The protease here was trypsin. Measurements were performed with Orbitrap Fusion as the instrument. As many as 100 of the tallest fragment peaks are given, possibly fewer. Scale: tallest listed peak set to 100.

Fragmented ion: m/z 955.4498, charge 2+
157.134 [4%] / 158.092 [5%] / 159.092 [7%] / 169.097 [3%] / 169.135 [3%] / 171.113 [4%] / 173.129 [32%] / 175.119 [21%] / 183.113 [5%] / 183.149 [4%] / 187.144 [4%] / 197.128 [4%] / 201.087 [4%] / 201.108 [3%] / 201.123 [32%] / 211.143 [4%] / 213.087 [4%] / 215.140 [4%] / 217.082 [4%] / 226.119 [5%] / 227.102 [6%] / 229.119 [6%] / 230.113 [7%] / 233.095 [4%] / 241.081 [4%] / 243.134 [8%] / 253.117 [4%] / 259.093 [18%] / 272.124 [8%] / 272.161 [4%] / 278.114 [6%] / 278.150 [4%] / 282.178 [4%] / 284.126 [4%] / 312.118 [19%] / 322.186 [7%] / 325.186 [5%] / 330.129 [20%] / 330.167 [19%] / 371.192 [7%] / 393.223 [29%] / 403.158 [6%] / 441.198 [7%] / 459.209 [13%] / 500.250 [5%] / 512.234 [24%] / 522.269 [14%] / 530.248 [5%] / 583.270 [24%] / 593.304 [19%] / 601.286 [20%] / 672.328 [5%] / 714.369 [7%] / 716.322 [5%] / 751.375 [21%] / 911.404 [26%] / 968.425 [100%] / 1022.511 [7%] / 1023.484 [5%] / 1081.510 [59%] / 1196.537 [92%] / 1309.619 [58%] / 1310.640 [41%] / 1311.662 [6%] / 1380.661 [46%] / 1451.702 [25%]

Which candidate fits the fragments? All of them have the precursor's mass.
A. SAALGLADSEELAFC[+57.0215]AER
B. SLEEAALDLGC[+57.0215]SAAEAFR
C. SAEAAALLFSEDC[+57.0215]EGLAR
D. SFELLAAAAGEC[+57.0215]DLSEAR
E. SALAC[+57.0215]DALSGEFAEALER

Option B.

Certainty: 99%
Interpreted peaks:
968.43 → y9
1196.54 → y11
1081.51 → y10
1309.62 → y12
1380.66 → y13
201.12 → b2
173.13 → a2
393.22 → y3
911.40 → y8
1451.70 → y14
583.27 → b6-H2O
512.23 → b5-H2O
175.12 → y1
751.38 → y7
601.29 → b6
330.13 → internal EEA
593.30 → y5
312.12 → internal EEA-H2O
330.17 → b3
259.09 → internal EE
522.27 → y4
459.21 → b4
243.13 → internal LE
272.12 → internal EAA
322.19 → y2
371.19 → internal AALD
714.37 → b7
230.11 → internal SAA
441.20 → b4-H2O
229.12 → internal LD
530.25 → b5
158.09 → y1-NH3
183.11 → b2-H2O
201.09 → internal EA
241.08 → internal EE-H2O
215.14 → internal LE-CO
171.11 → internal LG